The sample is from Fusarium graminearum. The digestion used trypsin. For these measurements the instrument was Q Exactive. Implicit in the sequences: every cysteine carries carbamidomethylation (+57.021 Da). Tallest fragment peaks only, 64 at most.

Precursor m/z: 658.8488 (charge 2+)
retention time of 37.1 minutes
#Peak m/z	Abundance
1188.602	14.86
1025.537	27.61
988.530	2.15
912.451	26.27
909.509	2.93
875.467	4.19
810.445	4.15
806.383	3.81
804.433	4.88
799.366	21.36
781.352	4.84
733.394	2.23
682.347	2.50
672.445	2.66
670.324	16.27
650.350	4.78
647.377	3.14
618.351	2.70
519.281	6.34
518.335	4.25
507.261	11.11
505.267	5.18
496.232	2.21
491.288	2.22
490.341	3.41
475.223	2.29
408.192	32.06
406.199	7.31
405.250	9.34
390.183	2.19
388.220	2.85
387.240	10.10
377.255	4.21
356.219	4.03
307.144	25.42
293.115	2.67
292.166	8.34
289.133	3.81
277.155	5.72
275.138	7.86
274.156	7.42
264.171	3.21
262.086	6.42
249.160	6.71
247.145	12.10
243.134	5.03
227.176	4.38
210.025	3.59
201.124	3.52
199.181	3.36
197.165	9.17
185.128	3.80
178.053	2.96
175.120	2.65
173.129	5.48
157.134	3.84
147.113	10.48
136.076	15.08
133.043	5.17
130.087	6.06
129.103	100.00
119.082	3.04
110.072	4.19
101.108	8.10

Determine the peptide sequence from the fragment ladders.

The precursor at m/z 658.8488 with charge 2+ has a neutral mass of 1315.683 Da.

Start at 19.018 (water plus a proton) and follow the y series from the C-terminus:
y1 147.113: +128.095 = K
y2 307.144: +160.031 = C(+57.02)
y3 408.192: +101.048 = T
y4 507.261: +99.069 = V
y5 670.324: +163.063 = Y
y6 799.366: +129.042 = E
y7 912.451: +113.085 = L/I
y8 1025.537: +113.086 = L/I
y9 1188.602: +163.065 = Y
From the final y ion to the whole peptide (MH+): 128.09 = K

Reading the b ions from the N-terminus, with a proton (1.007) as the start:
b2 292.166: +291.159 = perhaps K + Y (order unknown)
b3 405.250: +113.084 = L/I
b4 518.335: +113.085 = L/I
b5 647.377: +129.042 = E
b6 810.445: +163.068 = Y
b7 909.509: +99.064 = V
Beyond the last b ion, up to the whole peptide (MH+, less water): 389.17 = a gap of unknown composition

Sequence matched: KYIIEYVTCK (theoretical mass 1315.685 Da). The ladders do not distinguish L from I.

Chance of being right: 99%
Fragment ions:
y1 +K	147.113
y2 +C	307.144
y3 +T	408.192
y4 +V	507.261
y5 +Y	670.324
y6 +E	799.366
y7 +I	912.451
y8 +I	1025.537
y9 +Y	1188.602
b2 +KY	292.166
b3 +I	405.250
b4 +I	518.335
b5 +E	647.377
b6 +Y	810.445
b7 +V	909.509
y1-H2O	129.103
y1-NH3	130.087
y2-H2O	289.133
y3-H2O	390.183
y6-H2O	781.352
b2-H2O	274.156
b2-NH3	275.138
b3-H2O	387.240
b3-NH3	388.220
a1	101.108
a2	264.171
a3	377.255
a4	490.341
VT-CO internal	173.129
II-CO internal	199.181
VT internal	201.124
II internal	227.176
IE internal	243.134
YI-CO internal	249.160
TC internal	262.086
YI internal	277.155
EY internal	293.115
IIE internal	356.219
IEY internal	406.199
IEYV internal	505.267
YIIE internal	519.281
immonium C(cam)	133.043
immonium Y	136.076